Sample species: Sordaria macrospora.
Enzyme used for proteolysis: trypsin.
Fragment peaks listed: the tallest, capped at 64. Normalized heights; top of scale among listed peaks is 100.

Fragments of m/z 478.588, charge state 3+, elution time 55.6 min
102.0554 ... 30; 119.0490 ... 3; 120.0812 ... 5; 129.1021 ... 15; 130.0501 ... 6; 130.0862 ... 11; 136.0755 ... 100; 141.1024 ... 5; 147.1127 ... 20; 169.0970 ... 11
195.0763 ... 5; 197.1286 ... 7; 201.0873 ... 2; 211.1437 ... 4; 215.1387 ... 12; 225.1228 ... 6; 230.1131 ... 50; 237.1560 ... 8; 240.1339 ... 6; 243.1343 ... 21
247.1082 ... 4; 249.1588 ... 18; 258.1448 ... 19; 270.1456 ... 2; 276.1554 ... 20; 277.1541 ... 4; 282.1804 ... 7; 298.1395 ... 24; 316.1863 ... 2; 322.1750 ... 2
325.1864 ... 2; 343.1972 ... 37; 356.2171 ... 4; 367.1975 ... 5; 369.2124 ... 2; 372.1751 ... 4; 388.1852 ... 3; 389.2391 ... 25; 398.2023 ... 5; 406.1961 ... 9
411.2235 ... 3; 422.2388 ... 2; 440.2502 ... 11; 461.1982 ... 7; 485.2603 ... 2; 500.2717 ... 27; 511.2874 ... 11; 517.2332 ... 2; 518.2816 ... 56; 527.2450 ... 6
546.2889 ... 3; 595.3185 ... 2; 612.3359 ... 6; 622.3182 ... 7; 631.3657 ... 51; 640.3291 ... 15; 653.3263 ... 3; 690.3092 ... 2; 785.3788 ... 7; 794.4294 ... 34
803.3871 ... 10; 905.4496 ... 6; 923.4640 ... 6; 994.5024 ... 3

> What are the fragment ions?
147.11 [y1 +K], 276.16 [y2 +E], 389.24 [y3 +L], 518.28 [y4 +E], 631.37 [y5 +I], 316.19 [y5^2+], 794.43 [y6 +Y], 923.46 [y7 +E], 994.50 [y8 +A], 546.29 [y9^2+ +P], 230.11 [b2 +TQ], 343.20 [b3 +L], 440.25 [b4 +P], 511.29 [b5 +A], 640.33 [b6 +E], 803.39 [b7 +Y], 129.10 [y1-18], 130.09 [y1-17], 258.14 [y2-18], 500.27 [y4-18], 325.19 [b3-18], 422.24 [b4-18], 622.32 [b6-18], 785.38 [b7-18], 612.34 [a6], 141.10 [internal PA-28], 169.10 [internal PA], 201.09 [internal AE], 211.14 [internal LP], 215.14 [internal IE-28], 225.12 [internal IE-18], 243.13 [internal IE], 249.16 [internal YI-28], 277.15 [internal YI], 282.18 [internal LPA], 298.14 [internal PAE], 356.22 [internal IEL], 372.18 [internal ELE], 388.19 [internal EYI-18], 406.20 [internal EYI], 411.22 [internal LPAE], 485.26 [internal IELE], 102.06 [imm E], 136.08 [imm Y]

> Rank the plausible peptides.
TQLPAEYIELEK
How sure: high, 99%

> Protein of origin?
BAR domain-containing protein (SMACR_12585, A0A8S9A0N5), residues 40 to 51.

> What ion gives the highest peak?
The ion observed at m/z 136.0755 is imm Y. It represents the immonium ion of tyrosine.

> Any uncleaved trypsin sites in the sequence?
No.

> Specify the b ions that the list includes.
b2, b3, b4, b5, b6 and b7.